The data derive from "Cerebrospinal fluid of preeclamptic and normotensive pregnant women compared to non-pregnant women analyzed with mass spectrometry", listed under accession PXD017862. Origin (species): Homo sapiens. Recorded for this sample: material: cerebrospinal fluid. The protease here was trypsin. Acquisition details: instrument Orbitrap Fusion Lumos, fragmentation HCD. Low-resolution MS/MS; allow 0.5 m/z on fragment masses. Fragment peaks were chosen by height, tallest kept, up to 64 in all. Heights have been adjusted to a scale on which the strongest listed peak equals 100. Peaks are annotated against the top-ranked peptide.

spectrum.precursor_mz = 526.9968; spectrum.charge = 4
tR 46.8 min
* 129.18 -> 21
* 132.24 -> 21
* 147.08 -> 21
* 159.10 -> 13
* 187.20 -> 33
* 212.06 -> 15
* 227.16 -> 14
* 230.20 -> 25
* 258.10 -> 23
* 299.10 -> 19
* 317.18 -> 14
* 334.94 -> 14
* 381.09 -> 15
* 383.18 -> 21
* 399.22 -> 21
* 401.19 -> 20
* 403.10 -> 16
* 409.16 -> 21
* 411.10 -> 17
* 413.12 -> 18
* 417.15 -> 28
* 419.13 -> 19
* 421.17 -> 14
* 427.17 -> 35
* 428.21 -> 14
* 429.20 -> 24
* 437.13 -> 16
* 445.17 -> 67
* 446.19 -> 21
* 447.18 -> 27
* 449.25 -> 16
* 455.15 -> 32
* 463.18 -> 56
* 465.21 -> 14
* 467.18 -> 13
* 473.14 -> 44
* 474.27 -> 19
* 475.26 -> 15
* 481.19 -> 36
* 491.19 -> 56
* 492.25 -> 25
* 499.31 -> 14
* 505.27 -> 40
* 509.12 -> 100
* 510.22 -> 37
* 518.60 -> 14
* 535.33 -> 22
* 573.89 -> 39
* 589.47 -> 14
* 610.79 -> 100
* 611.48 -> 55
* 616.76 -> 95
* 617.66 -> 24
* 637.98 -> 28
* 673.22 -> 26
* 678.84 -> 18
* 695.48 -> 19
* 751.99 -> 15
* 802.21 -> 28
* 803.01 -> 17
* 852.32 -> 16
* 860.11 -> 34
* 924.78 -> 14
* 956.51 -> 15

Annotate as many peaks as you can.
147.08 (y1); 317.18 (y3); 637.98 (y10²⁺); 695.48 (y11²⁺); 751.99 (y12²⁺); 860.11 (y14²⁺); 924.78 (y15²⁺); 616.76 (y15³⁺); 678.84 (y16³⁺); 258.10 (b2); 129.18 (y1-H2O); 230.20 (a2); 383.18 (y9³⁺ or y6²⁺); 573.89 (y9²⁺ or y14³⁺); 159.10 (Imm-W)

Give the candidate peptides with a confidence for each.
AWEDTLDKYCDREYAVK (confidence 0.99)

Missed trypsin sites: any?
2 skipped, after K8 and R12.

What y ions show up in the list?
y1, y3, y10, y11, y12, y14, y15 and y16.